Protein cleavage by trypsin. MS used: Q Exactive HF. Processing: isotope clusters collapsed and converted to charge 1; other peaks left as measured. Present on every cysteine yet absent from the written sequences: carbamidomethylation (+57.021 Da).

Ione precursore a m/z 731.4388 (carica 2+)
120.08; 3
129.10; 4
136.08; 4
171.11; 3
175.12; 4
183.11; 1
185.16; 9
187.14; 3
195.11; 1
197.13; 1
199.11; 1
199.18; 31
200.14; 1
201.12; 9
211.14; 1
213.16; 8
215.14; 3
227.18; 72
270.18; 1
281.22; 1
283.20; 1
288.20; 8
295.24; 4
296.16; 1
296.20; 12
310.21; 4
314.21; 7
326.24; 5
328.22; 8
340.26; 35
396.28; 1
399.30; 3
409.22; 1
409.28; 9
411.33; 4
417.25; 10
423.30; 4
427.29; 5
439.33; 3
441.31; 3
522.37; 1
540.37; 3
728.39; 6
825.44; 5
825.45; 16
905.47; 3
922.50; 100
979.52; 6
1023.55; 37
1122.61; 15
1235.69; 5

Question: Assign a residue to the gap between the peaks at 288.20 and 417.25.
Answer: Measured gap 129.05 versus residue mass 129.04: a match to glutamate (E).

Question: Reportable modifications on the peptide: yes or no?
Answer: No.

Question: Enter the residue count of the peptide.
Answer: It contains 13 residues.

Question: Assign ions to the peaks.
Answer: y1+ 175.12, y2+ 288.20, y3+ 417.25, y6+ 728.39, y7+ 825.45, y8+ 922.50, y9+ 1023.55, y10+ 1122.61, y11+ 1235.69, b2+ 227.18, b3+ 340.26, b4+ 439.33, b5+ 540.37, y8-NH3+ 905.47, b5-H2O+ 522.37, a2+ 199.18, a4+ 411.33, int. TP-CO 171.11, int. VT-H2O 183.11, int. LV-CO 185.16, int. PP 195.11, int. PV 197.13, int. TP 199.11, int. VT 201.12, int. LV 213.16, int. TPP 296.16, int. LVT-H2O 296.20, int. LVT 314.21, int. LLV 326.24, int. LLVT 427.29

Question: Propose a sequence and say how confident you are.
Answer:
#1 ILLVTPPPVDEIR (firm)